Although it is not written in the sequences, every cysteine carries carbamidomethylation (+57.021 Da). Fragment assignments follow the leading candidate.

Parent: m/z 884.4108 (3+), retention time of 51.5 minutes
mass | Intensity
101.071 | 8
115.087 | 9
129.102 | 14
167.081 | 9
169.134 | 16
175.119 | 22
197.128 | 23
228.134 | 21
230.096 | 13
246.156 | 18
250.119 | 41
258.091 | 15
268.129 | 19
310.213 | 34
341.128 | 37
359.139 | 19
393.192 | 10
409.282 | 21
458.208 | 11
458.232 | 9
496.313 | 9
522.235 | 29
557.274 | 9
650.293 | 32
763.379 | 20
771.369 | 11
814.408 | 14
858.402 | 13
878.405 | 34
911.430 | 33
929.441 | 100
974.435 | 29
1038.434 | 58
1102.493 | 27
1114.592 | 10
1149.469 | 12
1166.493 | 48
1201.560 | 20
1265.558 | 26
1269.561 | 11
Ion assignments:
101.07  immonium Q
169.13  a2
175.12  y1
197.13  b2
228.13  int(VQ)
230.10  int(PC-28)
246.16  y2
258.09  int(PC)
310.21  b3
341.13  int(PCT-18)
359.14  int(PCT)
393.19  y3
409.28  b4
458.21  int(PCTV)
496.31  b5
522.24  y4
557.27  int(PCTVV)
650.29  y5
763.38  y6
771.37  b7
814.41  y7-64
858.40  b8
878.41  y7
911.43  b9-18
929.44  b9
974.44  y8-64
1038.43  y8
1102.49  y9-64
1149.47  y9-17
1166.49  y9
1201.56  y10-64
1265.56  y10
1269.56  b12-18
Ranked matches:
1) PVLVSCDSAPCTVVQCDLQEM(ox)AR (very strong, 99%)
PTMs: oxidation on M21 | Elemental formula: C107H179N31O39S4 | Matched intensity: 88% | Bonds covered: 17 of 22 | Protein: Integrin alpha-IIb (ITGA2B, P08514) | Residues: 906-928 | Precursor neutral mass: 2650.211 Da

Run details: organism=Homo sapiens. Recorded for this sample: clinical group: histologically normal; time: adult; material: platelets; extract: basic reversed-phase peptide fractionation; method: basic reversed-phase fractionation, LTQ Orbitrap Velos; fraction: 06. The spectra were recorded with HCD fragmentation.